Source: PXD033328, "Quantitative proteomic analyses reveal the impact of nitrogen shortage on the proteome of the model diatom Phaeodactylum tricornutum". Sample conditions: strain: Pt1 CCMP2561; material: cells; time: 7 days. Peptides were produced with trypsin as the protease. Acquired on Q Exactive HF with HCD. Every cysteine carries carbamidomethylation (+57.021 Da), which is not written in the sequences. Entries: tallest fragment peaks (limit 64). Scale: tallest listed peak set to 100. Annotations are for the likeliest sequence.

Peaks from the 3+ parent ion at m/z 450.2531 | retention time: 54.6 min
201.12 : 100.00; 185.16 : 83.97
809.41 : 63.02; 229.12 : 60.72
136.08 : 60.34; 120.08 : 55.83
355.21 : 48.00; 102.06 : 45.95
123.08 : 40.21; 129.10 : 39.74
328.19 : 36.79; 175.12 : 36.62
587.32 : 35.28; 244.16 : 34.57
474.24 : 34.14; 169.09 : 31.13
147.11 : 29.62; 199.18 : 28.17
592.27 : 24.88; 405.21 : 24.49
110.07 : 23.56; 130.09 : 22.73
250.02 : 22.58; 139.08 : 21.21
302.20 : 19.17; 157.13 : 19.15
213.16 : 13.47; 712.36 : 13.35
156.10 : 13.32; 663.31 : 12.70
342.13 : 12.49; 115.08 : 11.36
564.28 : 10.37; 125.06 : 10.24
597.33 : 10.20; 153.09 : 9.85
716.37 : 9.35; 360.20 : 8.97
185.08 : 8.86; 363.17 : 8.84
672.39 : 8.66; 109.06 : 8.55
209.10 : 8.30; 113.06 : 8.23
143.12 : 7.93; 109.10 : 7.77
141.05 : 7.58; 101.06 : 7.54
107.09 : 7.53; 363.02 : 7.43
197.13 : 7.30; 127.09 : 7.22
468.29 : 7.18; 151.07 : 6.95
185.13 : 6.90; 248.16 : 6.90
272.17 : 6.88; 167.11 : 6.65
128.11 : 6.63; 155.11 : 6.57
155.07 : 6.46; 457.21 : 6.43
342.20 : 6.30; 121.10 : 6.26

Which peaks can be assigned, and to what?
147.11 y_1 +K | 355.21 y_3 +HA | 468.29 y_4 +I | 597.33 y_5 +E | 712.36 y_6 +D | 809.41 y_7 +P | 405.21 y_7++ | 213.16 b_2 +VL | 328.19 b_3 +D | 129.10 y_1-H2O | 130.09 y_1-NH3 | 201.12 y_2-NH3 | 185.16 a_2 | 342.13 internal PDE | 342.20 internal LDL | 592.27 internal PDEIH | 663.31 internal PDEIHA | 102.06 immonium E | 110.07 immonium H

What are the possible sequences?
VLDLVPDEIHAK
Reliability: 0.99
Close rivals: -

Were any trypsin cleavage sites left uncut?
It has none.

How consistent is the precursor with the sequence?
The m/z should be 450.2539 in theory, so the error is -1.7 ppm.

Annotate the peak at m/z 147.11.
m/z 147.11 = y_1; the last residue (K), charge 1+.

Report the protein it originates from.
Fructose-1,6-bisphosphatase, cytosolic (PTTT1_LOCUS35815, A0A8J9SRN0), residues 55 to 66.